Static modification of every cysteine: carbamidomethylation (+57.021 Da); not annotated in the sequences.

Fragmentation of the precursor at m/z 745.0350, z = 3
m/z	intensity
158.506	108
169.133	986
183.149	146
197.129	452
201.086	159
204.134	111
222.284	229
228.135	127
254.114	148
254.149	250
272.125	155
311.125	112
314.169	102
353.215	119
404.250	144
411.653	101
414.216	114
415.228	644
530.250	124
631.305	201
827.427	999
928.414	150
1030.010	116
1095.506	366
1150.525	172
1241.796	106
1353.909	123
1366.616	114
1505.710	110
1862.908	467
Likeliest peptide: SSPVGVINLSEATEPVTDGPNK and a sodium ion in place of a proton (+21.982 Da), position not fixed by the fragments
Probability: 0.40
Measured neutral mass: 2232.083 Da
Ion assignments: {"y4": 415.228, "y5": 530.250, "y6": 631.305, "y8": 827.427, "y8^2": 414.216, "y11": 1150.525, "y13": 1366.616, "y18": 1862.908, "y20^2": 1030.010, "b3": 272.125, "b3-H2O": 254.114, "PV-CO internal": 169.133, "PV internal": 197.129, "EA internal": 201.086, "IN internal": 228.135, "PVG internal": 254.149, "PVGV internal": 353.215}

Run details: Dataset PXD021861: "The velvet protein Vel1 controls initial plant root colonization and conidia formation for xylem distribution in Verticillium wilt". Sample from Verticillium dahliae JR2. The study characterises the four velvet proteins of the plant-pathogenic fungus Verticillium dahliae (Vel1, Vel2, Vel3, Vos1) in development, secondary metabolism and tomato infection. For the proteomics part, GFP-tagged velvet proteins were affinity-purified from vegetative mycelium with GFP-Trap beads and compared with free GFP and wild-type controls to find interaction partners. Digestion was done with trypsin. Tandem mass spectra were obtained on Q Exactive HF. The peak lists were processed by MaxQuant, which moves fragments of known charge to their 1+ m/z.